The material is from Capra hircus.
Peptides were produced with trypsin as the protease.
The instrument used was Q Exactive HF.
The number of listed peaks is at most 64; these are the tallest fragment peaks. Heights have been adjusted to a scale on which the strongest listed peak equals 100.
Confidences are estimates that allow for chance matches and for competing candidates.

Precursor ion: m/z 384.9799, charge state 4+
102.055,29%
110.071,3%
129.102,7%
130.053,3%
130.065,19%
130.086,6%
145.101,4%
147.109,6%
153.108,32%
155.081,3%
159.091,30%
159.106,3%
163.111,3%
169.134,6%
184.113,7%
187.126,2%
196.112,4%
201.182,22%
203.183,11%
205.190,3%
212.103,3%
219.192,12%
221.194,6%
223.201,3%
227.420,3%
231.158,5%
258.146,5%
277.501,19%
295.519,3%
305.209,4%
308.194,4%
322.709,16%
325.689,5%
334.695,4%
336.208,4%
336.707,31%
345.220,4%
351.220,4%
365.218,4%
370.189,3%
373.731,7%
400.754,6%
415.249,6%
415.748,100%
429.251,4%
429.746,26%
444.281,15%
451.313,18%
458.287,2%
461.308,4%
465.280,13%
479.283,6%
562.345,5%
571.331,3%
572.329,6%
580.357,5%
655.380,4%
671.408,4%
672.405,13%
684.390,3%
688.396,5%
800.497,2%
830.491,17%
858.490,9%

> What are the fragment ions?
imm. E = 102.055, imm. W = 159.091, internal PGG = 212.103, b1^2+ = 231.158, intact tag = 305.209, b3^2+ = 308.194, b4^2+ = 336.707, b5^2+ = 429.746, y1 = 451.313, b1 = 461.308, b6^2+ = 479.283, y2-H2O = 562.345, y2 = 580.357, b4-NH3 = 655.380, b4 = 672.405, a5 = 830.491, b5 = 858.490

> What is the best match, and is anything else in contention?
#1 (+304.21)-RPGGWVEK(+304.21), 0.99

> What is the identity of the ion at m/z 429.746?
m/z 429.746 is assigned as b5^2+, that is, the first 5 residues (RPGGW), charge 2+.

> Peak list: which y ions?
y1 and y2.

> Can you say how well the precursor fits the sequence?
m/z calculated: 384.9831. Resulting error: -8.4 ppm.

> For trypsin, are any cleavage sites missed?
Missed sites: 0.